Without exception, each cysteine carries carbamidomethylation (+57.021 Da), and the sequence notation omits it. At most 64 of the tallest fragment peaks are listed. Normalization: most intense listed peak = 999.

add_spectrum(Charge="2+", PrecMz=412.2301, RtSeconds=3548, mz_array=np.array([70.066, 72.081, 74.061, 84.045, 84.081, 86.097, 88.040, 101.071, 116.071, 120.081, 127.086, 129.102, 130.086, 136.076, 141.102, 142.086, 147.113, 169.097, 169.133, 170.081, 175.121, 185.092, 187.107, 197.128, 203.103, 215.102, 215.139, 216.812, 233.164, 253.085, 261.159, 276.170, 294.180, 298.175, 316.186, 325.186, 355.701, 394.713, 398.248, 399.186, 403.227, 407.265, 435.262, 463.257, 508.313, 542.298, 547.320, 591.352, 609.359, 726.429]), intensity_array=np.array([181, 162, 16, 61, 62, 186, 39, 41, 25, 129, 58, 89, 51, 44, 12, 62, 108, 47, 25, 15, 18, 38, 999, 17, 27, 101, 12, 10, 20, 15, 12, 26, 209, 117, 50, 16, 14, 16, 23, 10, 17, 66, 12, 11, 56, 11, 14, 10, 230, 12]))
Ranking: {"DVTTLFK": "99%"}
Modifications: none
Matched intensity: 80%
Bonds covered: 5 of 6
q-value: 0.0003
Source protein: Adenine phosphoribosyltransferase (apt, D8DXM9)
Organism: Segatella baroniae
Observed mass: 822.446 Da
Stretches of unproven order: D1-V2
Identified fragments: [(147.11, "y1"), (294.18, "y2"), (407.27, "y3"), (508.31, "y4"), (609.36, "y5"), (215.10, "b2"), (129.10, "y1-18"), (130.09, "y1-17"), (276.17, "y2-18"), (591.35, "y5-18"), (399.19, "b4-18"), (88.04, "a1"), (187.11, "a2"), (403.23, "p-18^2"), (185.09, "internal TT-18"), (197.13, "internal TL-18"), (203.10, "internal TT"), (215.14, "internal TL"), (233.16, "internal LF-28"), (261.16, "internal LF"), (298.18, "internal TTL-18"), (316.19, "internal TTL"), (463.26, "internal TTLF"), (72.08, "V immonium"), (74.06, "T immonium"), (84.08, "K-17 immonium"), (86.10, "L/I immonium"), (120.08, "F immonium")]

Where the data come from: The specimen is from Segatella baroniae B14. Conditions of this sample: strain: B14; material: cells; medium: M2-B. Digestion: trypsin. The instrument was Q Exactive HF, and the fragmentation method was HCD.